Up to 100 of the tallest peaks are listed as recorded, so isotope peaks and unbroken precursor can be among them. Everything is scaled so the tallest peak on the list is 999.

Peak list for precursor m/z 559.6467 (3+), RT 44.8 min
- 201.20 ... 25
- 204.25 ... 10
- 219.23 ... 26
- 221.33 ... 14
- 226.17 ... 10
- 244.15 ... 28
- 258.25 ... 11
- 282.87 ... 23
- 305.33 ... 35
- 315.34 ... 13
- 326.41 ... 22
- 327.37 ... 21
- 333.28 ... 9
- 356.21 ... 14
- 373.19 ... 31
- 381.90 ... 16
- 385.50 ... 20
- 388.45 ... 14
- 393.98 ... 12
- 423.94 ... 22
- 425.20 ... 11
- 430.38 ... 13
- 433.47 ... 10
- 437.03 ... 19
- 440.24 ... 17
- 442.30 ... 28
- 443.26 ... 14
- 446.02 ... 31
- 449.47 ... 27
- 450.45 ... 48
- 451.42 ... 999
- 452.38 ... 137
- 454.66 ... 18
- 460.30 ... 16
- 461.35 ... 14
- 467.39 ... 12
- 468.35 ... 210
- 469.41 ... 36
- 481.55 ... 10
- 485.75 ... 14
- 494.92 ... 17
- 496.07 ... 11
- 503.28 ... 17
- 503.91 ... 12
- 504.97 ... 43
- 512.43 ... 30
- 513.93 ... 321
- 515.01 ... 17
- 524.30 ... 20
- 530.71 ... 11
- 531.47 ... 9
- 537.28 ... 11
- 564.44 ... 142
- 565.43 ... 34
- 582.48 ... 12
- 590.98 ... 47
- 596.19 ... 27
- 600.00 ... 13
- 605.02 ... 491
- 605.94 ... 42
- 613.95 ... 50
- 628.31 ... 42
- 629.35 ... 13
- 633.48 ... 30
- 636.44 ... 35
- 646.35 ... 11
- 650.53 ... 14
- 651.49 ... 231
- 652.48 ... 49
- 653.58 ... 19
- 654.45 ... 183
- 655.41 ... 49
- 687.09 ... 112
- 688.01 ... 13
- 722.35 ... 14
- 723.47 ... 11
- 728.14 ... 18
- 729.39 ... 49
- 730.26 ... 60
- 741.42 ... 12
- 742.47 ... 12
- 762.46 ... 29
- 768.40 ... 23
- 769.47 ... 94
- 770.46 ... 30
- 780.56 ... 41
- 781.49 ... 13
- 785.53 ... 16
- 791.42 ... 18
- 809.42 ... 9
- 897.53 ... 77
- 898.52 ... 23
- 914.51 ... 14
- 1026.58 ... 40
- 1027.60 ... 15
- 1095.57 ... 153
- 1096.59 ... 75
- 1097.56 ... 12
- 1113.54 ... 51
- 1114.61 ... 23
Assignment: (itraq8)-YSVDQESLK(itraq8)
Chance of being right: 99%
Modified residues: an iTRAQ 8-plex tag on the N-terminus and an iTRAQ 8-plex tag on K9
Elemental formula: C60[13C]14H121N17[15N]2O24
Calculated mass: 1675.9242 Da
Bonds covered: 7 of 8
Source protein: Neurolysin, mitochondrial (Nln, P42676)
Measured neutral mass: 1675.918 Da
Peak assignments: y2^2+ (282.87) | y3^2+ (326.41) | b5^2+ (449.47) | y1 (451.42) | y1 iso1 (452.38) | b1 (468.35) | b1 iso1 (469.41) | y6^2+ (512.43) | b6^2+ (513.93) | y2 (564.44) | y2 iso1 (565.43) | b8-H2O^2+ (605.02) | b8^2+ (613.95) | y3-H2O (633.48) | b3-H2O (636.44) | y3 (651.49) | y3 iso1 (652.48) | b3 (654.45) | b3 iso1 (655.41) | b4 (769.47) | b4 iso1 (770.46) | y4 (780.56) | y4 iso1 (781.49) | b5 (897.53) | b5 iso1 (898.52) | b6 (1026.58) | b6 iso1 (1027.60) | b7-H2O (1095.57) | b7 (1113.54) | b7 iso1 (1114.61)

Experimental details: Species: Rattus rattus. The sample: material: INS-1E insulinoma cells; strain: INS-1E. Peptides were produced with trypsin as the protease. The peptide ions were fragmented by CID; the mass spectrometer was LTQ Orbitrap Velos. Expect fragment mass errors of up to 0.5 m/z.